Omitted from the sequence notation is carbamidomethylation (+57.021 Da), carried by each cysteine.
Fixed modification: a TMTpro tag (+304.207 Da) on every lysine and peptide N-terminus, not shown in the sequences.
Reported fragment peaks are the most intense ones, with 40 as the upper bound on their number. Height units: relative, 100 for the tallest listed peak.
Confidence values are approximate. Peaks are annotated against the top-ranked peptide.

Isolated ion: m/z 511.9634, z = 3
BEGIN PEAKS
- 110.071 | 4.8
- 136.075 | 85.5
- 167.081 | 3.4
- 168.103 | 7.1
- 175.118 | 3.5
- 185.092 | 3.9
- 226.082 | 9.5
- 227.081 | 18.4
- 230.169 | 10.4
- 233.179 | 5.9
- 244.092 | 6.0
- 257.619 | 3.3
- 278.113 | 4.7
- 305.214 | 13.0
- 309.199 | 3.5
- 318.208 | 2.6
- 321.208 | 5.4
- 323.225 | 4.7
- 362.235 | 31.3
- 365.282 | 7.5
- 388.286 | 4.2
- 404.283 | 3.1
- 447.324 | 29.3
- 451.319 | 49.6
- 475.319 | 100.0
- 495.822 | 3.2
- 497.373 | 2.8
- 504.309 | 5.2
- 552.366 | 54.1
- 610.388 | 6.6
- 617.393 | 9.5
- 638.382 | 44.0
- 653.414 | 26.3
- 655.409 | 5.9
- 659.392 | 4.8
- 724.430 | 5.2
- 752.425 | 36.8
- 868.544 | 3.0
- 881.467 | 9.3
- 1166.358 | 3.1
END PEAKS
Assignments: 451.319 (y1) | 552.366 (y2) | 653.414 (y3) | 362.235 (b1) | 475.319 (b2) | 638.382 (b3) | 752.425 (b4) | 881.467 (b5) | 318.208 (y3-H2O++) | 447.324 (a2) | 610.388 (a3) | 724.430 (a4) | 226.082 (int NE-H2O) | 244.092 (int NE) | 278.113 (int YN) | 136.075 (Imm-Y) | 305.214 (tag ion)
Candidates, best first:
- GIYNETTK - 0.99
Modifications: only the fixed ones
Theoretical neutral mass: 1532.8696 Da
Share of listed intensity explained: 80%
Source protein: Desmoplakin (Dsp, F1LMV6)
Neutral mass: 1532.868 Da
Cleavage: one end was not made by the enzyme
Residues whose order the peaks leave open: none

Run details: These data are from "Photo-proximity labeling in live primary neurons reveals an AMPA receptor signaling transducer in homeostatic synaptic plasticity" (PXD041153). The sample was sourced from Rattus norvegicus. Experimental condition: material: primary neurons. The peptides result from digestion with trypsin. Instrument used: Orbitrap Exploris 480. The peak lists were processed by MaxQuant, which moves fragments of known charge to their 1+ m/z.